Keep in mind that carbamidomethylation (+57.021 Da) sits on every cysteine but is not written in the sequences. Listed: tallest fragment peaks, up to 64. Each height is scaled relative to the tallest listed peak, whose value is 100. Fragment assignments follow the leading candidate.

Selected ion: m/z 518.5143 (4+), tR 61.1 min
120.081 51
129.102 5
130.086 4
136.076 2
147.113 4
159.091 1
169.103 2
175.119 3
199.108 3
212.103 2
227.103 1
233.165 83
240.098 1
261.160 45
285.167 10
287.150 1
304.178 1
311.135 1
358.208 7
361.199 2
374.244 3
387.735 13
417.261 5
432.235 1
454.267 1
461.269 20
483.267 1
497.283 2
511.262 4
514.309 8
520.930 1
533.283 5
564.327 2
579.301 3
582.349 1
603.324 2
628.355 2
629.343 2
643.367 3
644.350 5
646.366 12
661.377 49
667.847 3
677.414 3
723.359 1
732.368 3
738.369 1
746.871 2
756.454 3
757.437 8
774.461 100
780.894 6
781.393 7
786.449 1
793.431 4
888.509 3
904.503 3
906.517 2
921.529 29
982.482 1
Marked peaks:
imm(F)	120.08
imm(W)	159.09
y1	175.12
b2	285.17
y2	361.20
y3	432.24
a4	483.27
b4	511.26
y12+++	520.93
y4	579.30
y9++	603.32
y10++	667.85
y11-H2O++	723.36
y11++	732.37
b12++	746.87
y12++	780.89
y12++ isotope	781.39
Best candidate: RQPEPEELRELDFAWR
Assignment confidence: 99%
PTMs: none
Calculated monoisotopic mass: 2070.0283 Da
Precursor error: -0.1 ppm
Share of listed intensity explained: 18%
Bond coverage: 9 of 15
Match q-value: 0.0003
Observed mass: 2070.028 Da
Residues the ladder does not order: R1-Q2, P3-E4, L8-D12

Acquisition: Proteolytic enzyme: trypsin. Acquired on Orbitrap Exploris 480 with HCD.